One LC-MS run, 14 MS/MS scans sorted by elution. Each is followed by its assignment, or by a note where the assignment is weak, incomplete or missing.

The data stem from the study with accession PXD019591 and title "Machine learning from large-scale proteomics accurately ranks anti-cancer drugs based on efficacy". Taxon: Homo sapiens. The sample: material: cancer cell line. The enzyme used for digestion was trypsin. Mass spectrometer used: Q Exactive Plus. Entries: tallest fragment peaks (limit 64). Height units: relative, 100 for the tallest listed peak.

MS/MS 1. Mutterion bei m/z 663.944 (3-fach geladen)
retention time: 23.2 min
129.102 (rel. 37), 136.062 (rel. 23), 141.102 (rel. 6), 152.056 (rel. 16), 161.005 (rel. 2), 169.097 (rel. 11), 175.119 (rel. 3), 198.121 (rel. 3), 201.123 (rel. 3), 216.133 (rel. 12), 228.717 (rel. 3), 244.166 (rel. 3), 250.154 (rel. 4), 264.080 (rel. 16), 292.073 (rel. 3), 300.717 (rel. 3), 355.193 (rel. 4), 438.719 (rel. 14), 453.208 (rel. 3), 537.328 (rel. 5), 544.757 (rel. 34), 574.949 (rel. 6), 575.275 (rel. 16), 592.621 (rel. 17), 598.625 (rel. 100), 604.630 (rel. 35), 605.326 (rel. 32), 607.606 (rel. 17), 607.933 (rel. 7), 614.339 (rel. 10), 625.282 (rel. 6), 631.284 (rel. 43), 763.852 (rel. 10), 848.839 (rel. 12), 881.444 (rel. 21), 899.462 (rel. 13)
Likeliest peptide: APVSGS[+79.9663]RS[+79.9663]PDREASGSGGR (50%); or APVS[+79.9663]GSRS[+79.9663]PDREASGSGGR (30%); or APVS[+79.9663]GS[+79.9663]RSPDREASGSGGR (5%)
The fragments leave the site open.
Protein match: NF-kappa-B-activating protein (NKAP, Q8N5F7); Measured neutral mass: 1988.810 Da
Peak annotations (first sequence):
- prec-H3PO4+++, 631.28
- y11++, 544.76
- y9++, 438.72
- b2, 169.10
- a2, 141.10
- b4, 355.19
- b3-H2O, 250.15
- y1, 175.12

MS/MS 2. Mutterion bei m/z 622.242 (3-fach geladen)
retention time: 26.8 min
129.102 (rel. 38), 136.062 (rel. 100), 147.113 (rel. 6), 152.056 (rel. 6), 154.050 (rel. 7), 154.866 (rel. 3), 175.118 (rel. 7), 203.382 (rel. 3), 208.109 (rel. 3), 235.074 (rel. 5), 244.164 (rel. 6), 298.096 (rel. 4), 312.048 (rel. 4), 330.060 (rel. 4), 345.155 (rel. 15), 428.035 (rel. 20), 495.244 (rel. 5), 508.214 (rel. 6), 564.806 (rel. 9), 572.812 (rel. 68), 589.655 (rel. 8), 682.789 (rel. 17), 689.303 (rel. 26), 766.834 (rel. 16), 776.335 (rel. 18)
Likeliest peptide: SM[+15.9949]S[+79.9663]VDETDKSPC[+57.0215]EAGR (85%)
Protein match: Cordon-bleu protein-like 1 (COBLL1, Q53SF7); Measured neutral mass: 1863.704 Da
Peak annotations:
- y6, 689.30
- y7, 776.34
- y12++, 682.79
- y14-H3PO4++, 766.83
- y6++, 345.16
- y1, 175.12
- b2, 235.07

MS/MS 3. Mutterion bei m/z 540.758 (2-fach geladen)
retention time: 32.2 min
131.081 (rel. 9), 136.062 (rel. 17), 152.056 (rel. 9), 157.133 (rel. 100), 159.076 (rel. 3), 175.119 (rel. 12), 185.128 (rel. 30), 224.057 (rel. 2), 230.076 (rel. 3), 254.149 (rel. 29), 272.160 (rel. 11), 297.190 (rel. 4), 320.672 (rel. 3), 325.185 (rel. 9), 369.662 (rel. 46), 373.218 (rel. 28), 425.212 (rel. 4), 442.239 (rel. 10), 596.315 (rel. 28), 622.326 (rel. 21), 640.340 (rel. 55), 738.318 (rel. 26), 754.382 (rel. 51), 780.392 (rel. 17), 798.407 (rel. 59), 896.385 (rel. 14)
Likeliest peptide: AISAPTS[+79.9663]PTR (95%)
Protein match: Mitochondrial dynamics protein MIEF1 (MIEF1, Q9NQG6); Measured neutral mass: 1079.501 Da
Peak annotations:
- a2, 157.13
- y8-H3PO4, 798.41
- y6-H3PO4, 640.34
- y6++, 369.66
- b2, 185.13
- b3-H2O, 254.15
- y3, 373.22
- y6, 738.32
- y8, 896.39
- y1, 175.12
- b3, 272.16
- y4-H3PO4, 442.24
- b4-H2O, 325.19
- int(SA-CO), 131.08
- int(SA), 159.08
- y6-H3PO4++, 320.67

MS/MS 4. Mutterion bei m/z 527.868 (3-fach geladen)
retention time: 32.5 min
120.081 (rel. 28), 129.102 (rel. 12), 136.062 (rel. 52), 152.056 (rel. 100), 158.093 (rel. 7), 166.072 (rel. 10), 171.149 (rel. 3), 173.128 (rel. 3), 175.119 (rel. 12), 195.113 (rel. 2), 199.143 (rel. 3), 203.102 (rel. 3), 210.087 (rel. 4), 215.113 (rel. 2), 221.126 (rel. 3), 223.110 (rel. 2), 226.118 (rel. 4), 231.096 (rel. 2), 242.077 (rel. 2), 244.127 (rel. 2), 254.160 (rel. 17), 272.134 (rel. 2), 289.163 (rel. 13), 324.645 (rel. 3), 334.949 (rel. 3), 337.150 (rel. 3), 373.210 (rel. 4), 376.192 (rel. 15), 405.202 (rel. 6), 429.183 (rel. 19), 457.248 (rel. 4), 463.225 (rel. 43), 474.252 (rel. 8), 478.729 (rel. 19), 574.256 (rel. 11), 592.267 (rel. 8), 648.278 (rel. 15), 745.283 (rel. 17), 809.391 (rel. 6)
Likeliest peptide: DKMEGS[+79.9663]DFESSGGR (98%)
Protein match: Inhibitor of growth protein 5 (ING5, Q8WYH8); Measured neutral mass: 1580.582 Da
Peak annotations:
- y5, 463.23
- immonium F, 120.08
- b7-H3PO4, 745.28
- y4, 376.19
- y3, 289.16
- y1, 175.12
- y6-H2O, 574.26
- y6, 592.27
- y1-NH3, 158.09
- b2-H2O, 226.12
- b2, 244.13
- y2-NH3, 215.11
- y5-H2O++, 223.11
- y3-NH3, 272.13

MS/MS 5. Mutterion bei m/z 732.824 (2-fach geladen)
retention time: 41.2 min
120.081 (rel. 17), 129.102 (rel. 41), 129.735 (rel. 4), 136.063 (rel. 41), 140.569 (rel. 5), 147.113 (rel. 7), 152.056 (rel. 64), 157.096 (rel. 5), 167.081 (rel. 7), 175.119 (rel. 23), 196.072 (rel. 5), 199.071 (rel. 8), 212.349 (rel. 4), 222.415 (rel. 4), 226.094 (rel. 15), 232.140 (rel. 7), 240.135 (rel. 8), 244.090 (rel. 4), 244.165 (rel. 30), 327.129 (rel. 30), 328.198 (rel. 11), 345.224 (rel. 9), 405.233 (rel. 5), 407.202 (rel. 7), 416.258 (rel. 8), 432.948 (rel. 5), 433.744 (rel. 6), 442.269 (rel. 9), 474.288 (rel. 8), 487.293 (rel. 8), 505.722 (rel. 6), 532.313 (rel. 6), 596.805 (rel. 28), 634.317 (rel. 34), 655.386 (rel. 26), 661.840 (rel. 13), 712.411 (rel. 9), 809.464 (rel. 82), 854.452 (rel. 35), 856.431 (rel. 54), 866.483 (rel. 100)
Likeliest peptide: SSS[+79.9663]EQGPGPAAALGR (85%); or S[+79.9663]SSEQGPGPAAALGR (5%); or SS[+79.9663]SEQGPGPAAALGR (5%)
The fragments leave the site open.
Protein match: DNL-type zinc finger protein (DNLZ, Q5SXM8); Measured neutral mass: 1463.633 Da
Peak annotations (first sequence):
- y10, 866.48
- y9, 809.46
- y13-H3PO4++, 596.81
- y7, 655.39
- y1, 175.12
- y7++, 328.20
- y3, 345.22
- y8, 712.41
- y5, 487.29
- y4, 416.26
- int(PAA), 240.14
- y2, 232.14
- y10++, 433.74
- y9++, 405.23
- b3-H3PO4, 244.09

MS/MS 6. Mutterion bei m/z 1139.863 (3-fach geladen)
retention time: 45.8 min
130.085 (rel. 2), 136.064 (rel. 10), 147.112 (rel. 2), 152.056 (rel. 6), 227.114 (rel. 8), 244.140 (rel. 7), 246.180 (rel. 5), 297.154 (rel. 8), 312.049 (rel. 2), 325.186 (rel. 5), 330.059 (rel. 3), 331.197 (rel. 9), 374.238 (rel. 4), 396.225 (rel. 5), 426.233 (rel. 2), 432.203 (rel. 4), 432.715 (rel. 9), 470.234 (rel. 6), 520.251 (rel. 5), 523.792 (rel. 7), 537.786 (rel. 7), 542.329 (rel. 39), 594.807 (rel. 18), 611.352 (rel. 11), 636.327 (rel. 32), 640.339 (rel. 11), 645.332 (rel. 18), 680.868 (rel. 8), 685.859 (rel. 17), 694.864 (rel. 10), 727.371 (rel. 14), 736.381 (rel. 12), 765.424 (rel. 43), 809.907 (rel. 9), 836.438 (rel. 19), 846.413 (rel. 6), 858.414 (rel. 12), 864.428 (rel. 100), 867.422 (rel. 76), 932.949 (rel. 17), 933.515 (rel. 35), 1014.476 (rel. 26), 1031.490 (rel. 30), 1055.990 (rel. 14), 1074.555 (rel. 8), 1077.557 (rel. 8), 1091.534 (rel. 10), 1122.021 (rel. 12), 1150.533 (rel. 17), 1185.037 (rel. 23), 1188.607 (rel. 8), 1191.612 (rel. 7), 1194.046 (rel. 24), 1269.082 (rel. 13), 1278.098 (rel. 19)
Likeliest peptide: SRPEAVSHPLNTVTEDMYTNGSPAPGS[+79.9663]PAQVK (99%)
Protein match: 55 kDa erythrocyte membrane protein (MPP1, Q00013); Measured neutral mass: 3416.567 Da
Peak annotations:
- b8, 864.43
- b16++, 867.42
- y8-H3PO4, 765.42
- y5, 542.33
- y10-H3PO4, 933.52
- b12-H2O++, 636.33
- y10, 1031.49
- b18++, 1014.48
- b22++, 1194.05
- b22-H2O++, 1185.04
- b24++, 1278.10
- a8, 836.44
- b12++, 645.33
- b11++, 594.81
- b17++, 932.95
- b13-H2O++, 685.86
- b21++, 1150.53
- b7, 727.37
- b19-H2O++, 1055.99
- b24-H2O++, 1269.08
- b14-H2O++, 736.38
- b16-H2O++, 858.41
- b20++, 1122.02
- b6, 640.34
- y6-H3PO4, 611.35
- b13++, 694.86
- b8++, 432.72
- b15++, 809.91
- b11, 1188.61
- y12-H3PO4, 1077.56
- b2-NH3, 227.11
- int(PAQ), 297.15
- b2, 244.14
- b10++, 537.79
- y13-H3PO4, 1191.61
- b8-H2O, 846.41
- b4, 470.23
- y2, 246.18
- int(PLN), 325.19
- int(PAQV), 396.23
- y8++, 432.20
- y3, 374.24
- int(PLNT), 426.23
- y1, 147.11
- y1-NH3, 130.09

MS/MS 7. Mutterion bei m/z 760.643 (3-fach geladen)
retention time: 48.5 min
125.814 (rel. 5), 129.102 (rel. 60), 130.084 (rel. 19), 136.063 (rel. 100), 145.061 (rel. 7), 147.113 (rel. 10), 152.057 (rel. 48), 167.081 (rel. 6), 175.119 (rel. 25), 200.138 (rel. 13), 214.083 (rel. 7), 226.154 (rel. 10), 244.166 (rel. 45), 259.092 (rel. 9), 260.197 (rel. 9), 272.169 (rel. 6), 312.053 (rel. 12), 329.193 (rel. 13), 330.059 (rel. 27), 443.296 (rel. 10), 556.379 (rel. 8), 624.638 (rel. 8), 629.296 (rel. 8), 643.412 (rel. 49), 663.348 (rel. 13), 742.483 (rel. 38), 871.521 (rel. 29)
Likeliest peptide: SGS[+79.9663]PS[+79.9663]DNSGAEEMEVSLAKPK (40%); or SGS[+79.9663]PSDNS[+79.9663]GAEEMEVSLAKPK (40%); or SGSPS[+79.9663]DNS[+79.9663]GAEEMEVSLAKPK (5%)
The fragments leave the site open.
Protein match: RAC-alpha serine/threonine-protein kinase (AKT1, P31749); Measured neutral mass: 2278.907 Da
Peak annotations (first sequence):
- y1-H2O, 129.10
- y6, 643.41
- y2, 244.17
- y7, 742.48
- y8, 871.52
- y1-NH3, 130.08
- y2-H2O, 226.15
- y4, 443.30
- y1, 147.11
- y5, 556.38
- b3-H3PO4, 214.08
- b2, 145.06

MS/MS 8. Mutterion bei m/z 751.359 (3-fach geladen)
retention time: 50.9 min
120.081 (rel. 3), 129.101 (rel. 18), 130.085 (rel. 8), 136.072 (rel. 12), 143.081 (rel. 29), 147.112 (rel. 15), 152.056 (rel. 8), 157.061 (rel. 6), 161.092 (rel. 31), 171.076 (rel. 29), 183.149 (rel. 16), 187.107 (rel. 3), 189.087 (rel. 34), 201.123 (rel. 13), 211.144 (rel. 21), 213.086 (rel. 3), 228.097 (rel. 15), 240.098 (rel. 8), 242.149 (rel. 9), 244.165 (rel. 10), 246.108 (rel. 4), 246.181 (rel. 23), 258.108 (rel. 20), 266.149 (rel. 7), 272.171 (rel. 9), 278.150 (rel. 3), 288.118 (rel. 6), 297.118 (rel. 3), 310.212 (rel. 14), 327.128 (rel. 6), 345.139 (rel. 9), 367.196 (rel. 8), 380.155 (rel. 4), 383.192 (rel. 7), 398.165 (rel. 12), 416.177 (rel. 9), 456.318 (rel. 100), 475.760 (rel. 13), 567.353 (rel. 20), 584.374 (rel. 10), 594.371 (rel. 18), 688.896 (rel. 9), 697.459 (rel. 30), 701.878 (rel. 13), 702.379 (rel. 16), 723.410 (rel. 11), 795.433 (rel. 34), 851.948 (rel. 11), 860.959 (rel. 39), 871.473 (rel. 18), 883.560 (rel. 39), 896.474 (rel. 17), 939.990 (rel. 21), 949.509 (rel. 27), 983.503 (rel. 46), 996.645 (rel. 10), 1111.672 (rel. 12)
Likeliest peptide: STSSAMSGS[+79.9663]HQDLSVIQPIVK (75%); or STSSAMS[+79.9663]GSHQDLSVIQPIVK (25%)
The fragments leave the site open.
Protein match: Rab-3A-interacting protein (RAB3IP, Q96QF0); Measured neutral mass: 2251.055 Da
Peak annotations (first sequence):
- y4, 456.32
- y19-H3PO4++, 983.50
- y16-H3PO4++, 860.96
- y8, 883.56
- b2, 189.09
- y15-H3PO4++, 795.43
- a2, 161.09
- y6, 697.46
- b2-H2O, 171.08
- y2, 246.18
- int(PI), 211.14
- y18-H3PO4++, 939.99
- b3-H2O, 258.11
- y5-NH3, 567.35
- y1-H2O, 129.10
- y17-H3PO4++, 896.47
- int(PI-CO), 183.15
- y1, 147.11
- int(SSA-H2O), 228.10
- int(PIV), 310.21
- int(LS), 201.12
- y10, 1111.67
- y13-H3PO4++, 723.41
- y9, 996.65
- y5, 584.37
- int(IQ), 242.15
- y12++, 688.90
- b5-H2O, 416.18
- b4-H2O, 345.14
- y1-NH3, 130.09
- int(SSA), 246.11
- int(SV), 187.11

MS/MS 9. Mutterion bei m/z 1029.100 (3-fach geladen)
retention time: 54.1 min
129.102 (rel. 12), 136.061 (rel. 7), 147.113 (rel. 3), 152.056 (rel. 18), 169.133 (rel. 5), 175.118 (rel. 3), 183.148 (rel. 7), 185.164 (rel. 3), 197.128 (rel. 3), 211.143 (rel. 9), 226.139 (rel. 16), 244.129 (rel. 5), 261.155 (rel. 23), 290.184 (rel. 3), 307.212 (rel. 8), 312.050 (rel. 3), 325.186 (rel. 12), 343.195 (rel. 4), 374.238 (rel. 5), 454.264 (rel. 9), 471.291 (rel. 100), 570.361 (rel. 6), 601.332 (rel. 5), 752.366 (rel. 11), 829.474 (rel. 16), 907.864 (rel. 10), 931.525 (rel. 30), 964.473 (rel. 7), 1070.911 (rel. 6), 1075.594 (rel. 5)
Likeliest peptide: KPVNYSQFDHS[+79.9663]DS[+79.9663]DDDFVSATVPLNK (25%); or KPVNYS[+79.9663]QFDHSDS[+79.9663]DDDFVSATVPLNK (15%); or KPVNYS[+79.9663]QFDHS[+79.9663]DSDDDFVSATVPLNK (15%); or KPVNY[+79.9663]SQFDHSDS[+79.9663]DDDFVSATVPLNK (10%)
The fragments leave the site open.
Measured neutral mass: 3084.278 Da
Peak annotations (first sequence):
- y4, 471.29
- y2, 261.16
- y8, 829.47
- y1-H2O, 129.10
- int(PLN), 325.19
- y4-NH3, 454.26
- int(PL), 211.14
- b3-H2O, 307.21
- int(PL-CO), 183.15
- y5, 570.36
- y3, 374.24
- y2-NH3, 244.13
- int(PV-CO), 169.13
- y1, 147.11
- int(PV), 197.13

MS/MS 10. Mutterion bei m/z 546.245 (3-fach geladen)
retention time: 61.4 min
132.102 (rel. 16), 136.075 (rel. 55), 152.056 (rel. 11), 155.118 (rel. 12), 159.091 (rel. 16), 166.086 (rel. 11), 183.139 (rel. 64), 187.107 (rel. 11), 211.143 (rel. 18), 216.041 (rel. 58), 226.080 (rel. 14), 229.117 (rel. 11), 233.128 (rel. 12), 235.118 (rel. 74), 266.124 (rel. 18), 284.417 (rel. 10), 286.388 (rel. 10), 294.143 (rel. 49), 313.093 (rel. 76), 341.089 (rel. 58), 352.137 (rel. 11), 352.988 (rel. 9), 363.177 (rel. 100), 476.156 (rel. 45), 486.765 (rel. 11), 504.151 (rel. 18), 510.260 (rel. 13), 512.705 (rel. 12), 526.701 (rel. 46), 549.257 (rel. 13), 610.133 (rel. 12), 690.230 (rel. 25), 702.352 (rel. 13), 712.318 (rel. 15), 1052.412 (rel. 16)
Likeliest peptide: Y[+79.9663]PYWPHQPIENL (90%)
Protein match: ATP synthase peripheral stalk subunit d, mitochondrial (ATP5PD, O75947); Measured neutral mass: 1635.713 Da
Peak annotations:
- int(PHQ), 363.18
- a2, 313.09
- int(PH), 235.12
- a1, 216.04
- b2, 341.09
- immonium Y, 136.08
- b7++, 526.70
- a3, 476.16
- b4, 690.23
- b3, 504.15
- int(HQ), 266.12
- int(PI), 211.14
- y1, 132.10
- immonium W, 159.09
- int(WPHQ), 549.26
- int(PHQPIE), 702.35
- y2-NH3, 229.12

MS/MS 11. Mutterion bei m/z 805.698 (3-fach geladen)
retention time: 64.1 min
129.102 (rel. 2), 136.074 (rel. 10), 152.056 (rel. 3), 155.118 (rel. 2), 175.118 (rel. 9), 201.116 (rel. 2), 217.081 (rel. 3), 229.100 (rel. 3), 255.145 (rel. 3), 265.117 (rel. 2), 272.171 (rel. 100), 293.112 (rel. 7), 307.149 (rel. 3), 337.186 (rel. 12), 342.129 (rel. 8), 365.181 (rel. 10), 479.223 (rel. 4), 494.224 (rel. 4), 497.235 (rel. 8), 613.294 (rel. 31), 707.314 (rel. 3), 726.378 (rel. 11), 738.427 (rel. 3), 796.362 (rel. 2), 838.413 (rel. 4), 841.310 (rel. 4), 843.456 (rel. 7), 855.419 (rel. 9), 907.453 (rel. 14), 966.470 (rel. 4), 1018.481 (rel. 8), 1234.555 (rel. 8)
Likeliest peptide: LSSSGT[+79.9663]PMLAGVSEYELPEDPR (50%); or LSSS[+79.9663]GTPMLAGVSEYELPEDPR (15%); or LS[+79.9663]SSGTPMLAGVSEYELPEDPR (15%); or LSS[+79.9663]SGTPMLAGVSEYELPEDPR (10%)
The fragments leave the site open.
Protein match: Fibroblast growth factor receptor 1 (FGFR1, P11362); Measured neutral mass: 2414.072 Da
Peak annotations (first sequence):
- y2, 272.17
- y5, 613.29
- y6, 726.38
- immonium Y, 136.07
- y7, 855.42
- y1, 175.12
- y8, 1018.48
- int(PED), 342.13
- y10, 1234.56
- int(EY), 293.11
- b8, 841.31
- y5++, 307.15
- int(PM), 229.10
- y2-NH3, 255.15
- int(SE), 217.08
- int(EY-CO), 265.12

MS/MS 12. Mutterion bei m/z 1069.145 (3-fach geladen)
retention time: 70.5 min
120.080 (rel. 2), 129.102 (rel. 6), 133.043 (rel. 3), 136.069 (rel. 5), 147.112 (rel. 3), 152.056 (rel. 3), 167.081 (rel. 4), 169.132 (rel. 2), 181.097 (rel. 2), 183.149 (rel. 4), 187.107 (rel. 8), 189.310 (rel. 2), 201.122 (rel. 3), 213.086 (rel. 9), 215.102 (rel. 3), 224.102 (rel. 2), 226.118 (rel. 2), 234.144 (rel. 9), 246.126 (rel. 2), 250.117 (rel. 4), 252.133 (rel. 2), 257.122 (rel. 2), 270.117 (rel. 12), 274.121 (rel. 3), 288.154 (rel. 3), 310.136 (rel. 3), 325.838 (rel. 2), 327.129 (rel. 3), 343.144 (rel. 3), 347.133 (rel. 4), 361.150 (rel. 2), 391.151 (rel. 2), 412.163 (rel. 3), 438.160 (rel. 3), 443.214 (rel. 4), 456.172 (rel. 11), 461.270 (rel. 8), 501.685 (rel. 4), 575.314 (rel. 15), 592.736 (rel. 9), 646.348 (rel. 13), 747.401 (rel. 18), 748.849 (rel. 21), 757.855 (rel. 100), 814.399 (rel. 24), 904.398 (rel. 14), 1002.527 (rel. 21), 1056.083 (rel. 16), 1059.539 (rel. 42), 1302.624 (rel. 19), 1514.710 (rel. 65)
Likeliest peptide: NYS[+79.9663]PTEM[+15.9949]VC[+57.0215]ISSLLPDGGEGPSATANGGLSK (65%); or NYSPTEM[+15.9949]VC[+57.0215]IS[+79.9663]SLLPDGGEGPSATANGGLSK (10%); or NYSPT[+79.9663]EM[+15.9949]VC[+57.0215]ISSLLPDGGEGPSATANGGLSK (5%); or NYSPTEM[+15.9949]VC[+57.0215]ISS[+79.9663]LLPDGGEGPSATANGGLSK (5%)
The fragments leave the site open.
Protein match: P-selectin glycoprotein ligand 1 (SELPLG, Q14242); Measured neutral mass: 3204.413 Da
Peak annotations (first sequence):
- y17++, 757.86
- y17, 1514.71
- y12, 1059.54
- y18++, 814.40
- y17-H2O++, 748.85
- y11, 1002.53
- y15, 1302.62
- y8, 747.40
- y6, 575.31
- y7, 646.35
- int(PDGGE), 456.17
- int(PD), 213.09
- y2, 234.14
- y5, 461.27
- y1-H2O, 129.10
- b3-H3PO4, 347.13
- a2, 250.12
- int(IS), 201.12
- int(PDGG), 327.13
- int(C[+57.0215]I), 274.12
- int(ISS), 288.15
- immonium C(cam), 133.04
- y1, 147.11
- int(C[+57.0215]I-CO), 246.13

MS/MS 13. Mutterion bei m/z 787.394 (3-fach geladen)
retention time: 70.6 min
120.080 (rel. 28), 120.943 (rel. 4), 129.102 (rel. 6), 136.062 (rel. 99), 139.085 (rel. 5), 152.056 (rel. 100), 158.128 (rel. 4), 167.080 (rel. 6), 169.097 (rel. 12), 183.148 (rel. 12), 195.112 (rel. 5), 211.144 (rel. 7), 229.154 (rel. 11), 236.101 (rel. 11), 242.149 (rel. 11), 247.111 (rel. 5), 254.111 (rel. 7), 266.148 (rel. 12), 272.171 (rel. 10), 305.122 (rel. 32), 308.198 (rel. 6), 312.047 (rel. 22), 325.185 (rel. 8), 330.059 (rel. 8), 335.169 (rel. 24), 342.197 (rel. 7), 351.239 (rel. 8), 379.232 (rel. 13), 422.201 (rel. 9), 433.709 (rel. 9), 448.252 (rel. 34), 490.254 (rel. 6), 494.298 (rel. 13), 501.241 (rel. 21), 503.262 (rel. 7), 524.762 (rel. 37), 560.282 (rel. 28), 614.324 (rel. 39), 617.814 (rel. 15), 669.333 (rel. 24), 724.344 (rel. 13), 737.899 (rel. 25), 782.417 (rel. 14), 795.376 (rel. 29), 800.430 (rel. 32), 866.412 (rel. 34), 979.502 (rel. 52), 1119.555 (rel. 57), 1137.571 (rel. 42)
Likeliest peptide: NPLFDHAALSAPLPAPSS[+79.9663]PPALP (65%); or NPLFDHAALSAPLPAPS[+79.9663]SPPALP (20%)
The fragments leave the site open.
Protein match: Neural proliferation differentiation and control protein 1 (NPDC1, Q9NQX5); Measured neutral mass: 2359.160 Da
Peak annotations (first sequence):
- b11-H2O, 1119.56
- b9, 979.50
- b11, 1137.57
- b10-H2O++, 524.76
- b8, 866.41
- b7, 795.38
- immonium F, 120.08
- b11-H2O++, 560.28
- b12++, 617.81
- y5, 494.30
- b6, 724.34
- y4-H2O, 379.23
- int(PAP), 266.15
- y2, 229.15
- b8++, 433.71
- b3, 325.19
- y2-H2O, 211.14
- int(PLP), 308.20
- b9++, 490.25

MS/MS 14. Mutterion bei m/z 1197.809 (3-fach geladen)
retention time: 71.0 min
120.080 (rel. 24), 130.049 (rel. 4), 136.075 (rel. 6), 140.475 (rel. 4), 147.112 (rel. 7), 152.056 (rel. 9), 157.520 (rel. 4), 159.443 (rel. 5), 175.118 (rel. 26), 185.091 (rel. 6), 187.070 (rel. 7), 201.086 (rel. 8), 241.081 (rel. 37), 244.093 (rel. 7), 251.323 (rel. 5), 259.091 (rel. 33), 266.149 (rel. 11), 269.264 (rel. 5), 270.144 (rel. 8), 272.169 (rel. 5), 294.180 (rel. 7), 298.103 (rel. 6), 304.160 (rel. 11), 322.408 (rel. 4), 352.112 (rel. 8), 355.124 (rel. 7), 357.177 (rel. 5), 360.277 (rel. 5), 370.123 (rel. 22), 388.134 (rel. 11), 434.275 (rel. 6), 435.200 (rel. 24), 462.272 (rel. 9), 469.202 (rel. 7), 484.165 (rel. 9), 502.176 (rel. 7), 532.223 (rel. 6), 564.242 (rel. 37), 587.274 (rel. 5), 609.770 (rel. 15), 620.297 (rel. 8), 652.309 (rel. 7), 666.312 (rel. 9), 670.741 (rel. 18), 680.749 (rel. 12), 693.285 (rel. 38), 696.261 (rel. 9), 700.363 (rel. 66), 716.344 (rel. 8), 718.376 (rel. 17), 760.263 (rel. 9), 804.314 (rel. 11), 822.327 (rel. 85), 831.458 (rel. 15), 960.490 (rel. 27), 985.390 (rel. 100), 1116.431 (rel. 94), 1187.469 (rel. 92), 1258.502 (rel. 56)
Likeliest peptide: ISSLS[+79.9663]FTLEEEEEGGEEEEEAAMYEEEMER (30%); or ISS[+79.9663]LSFTLEEEEEGGEEEEEAAMYEEEMER (25%); or IS[+79.9663]SLSFTLEEEEEGGEEEEEAAMYEEEMER (20%); or ISSLSFT[+79.9663]LEEEEEGGEEEEEAAMYEEEMER (10%)
The fragments leave the site open.
Protein match: Protein FAM50A (FAM50A, Q14320); Measured neutral mass: 3590.405 Da
Peak annotations (first sequence):
- y7, 985.39
- y8, 1116.43
- y9, 1187.47
- y6, 822.33
- y10, 1258.50
- y5, 693.29
- y4, 564.24
- int(EE-H2O), 241.08
- int(EE), 259.09
- y1, 175.12
- immonium F, 120.08
- y3, 435.20
- int(EEE-H2O), 370.12
- b7-H3PO4, 718.38
- b8-H3PO4, 831.46
- y2, 304.16
- int(EEE), 388.13
- y6-H2O, 804.31
- b3-H2O, 270.14
- int(EA), 201.09
- int(EG), 187.07
- int(EGG), 244.09
- immonium Y, 136.08